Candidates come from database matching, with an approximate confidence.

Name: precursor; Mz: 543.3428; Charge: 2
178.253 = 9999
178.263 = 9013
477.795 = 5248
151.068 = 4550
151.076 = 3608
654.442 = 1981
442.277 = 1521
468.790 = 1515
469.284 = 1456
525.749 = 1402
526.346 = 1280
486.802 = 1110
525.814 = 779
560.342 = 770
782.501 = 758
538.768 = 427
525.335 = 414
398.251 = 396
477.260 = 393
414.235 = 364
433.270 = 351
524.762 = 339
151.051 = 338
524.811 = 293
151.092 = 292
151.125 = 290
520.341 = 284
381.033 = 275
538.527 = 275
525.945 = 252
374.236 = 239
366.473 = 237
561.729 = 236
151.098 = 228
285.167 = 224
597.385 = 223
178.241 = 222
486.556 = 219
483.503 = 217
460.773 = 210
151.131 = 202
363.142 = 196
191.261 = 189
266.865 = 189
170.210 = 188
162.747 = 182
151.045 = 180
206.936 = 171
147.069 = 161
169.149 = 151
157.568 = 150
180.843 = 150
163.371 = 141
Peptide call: RQIKKQTAL, 99%
Mods: none | Chemical formula: C47H88N16O13 | Bond coverage: 7 of 8 | Protein match: Albumin (ALB, P02768) | Position in protein: 545-553 | Taxon: Homo sapiens
Ion assignments: 560.342 is y5, 285.167 is b2, 398.251 is b3, 526.346 is b4, 654.442 is b5, 782.501 is b6, 442.277 is b7(2+), 477.795 is b8(2+), 414.235 is y4-H2O, 433.270 is b7-H2O(2+), 468.790 is b8-H2O(2+), 469.284 is b8-NH3(2+)

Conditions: Organism: Homo sapiens. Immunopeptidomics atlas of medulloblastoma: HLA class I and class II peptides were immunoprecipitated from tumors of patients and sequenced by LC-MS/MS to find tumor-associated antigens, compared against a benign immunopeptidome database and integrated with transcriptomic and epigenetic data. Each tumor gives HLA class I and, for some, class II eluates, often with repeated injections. Recorded for this sample: material: brain tumor tissue; clinical group: medulloblastoma; extract: HLA class I immunoprecipitation (W6/32). Note that the peptides were measured with no protease digestion. Mass spectrometer Orbitrap Fusion Lumos, fragmentation CID.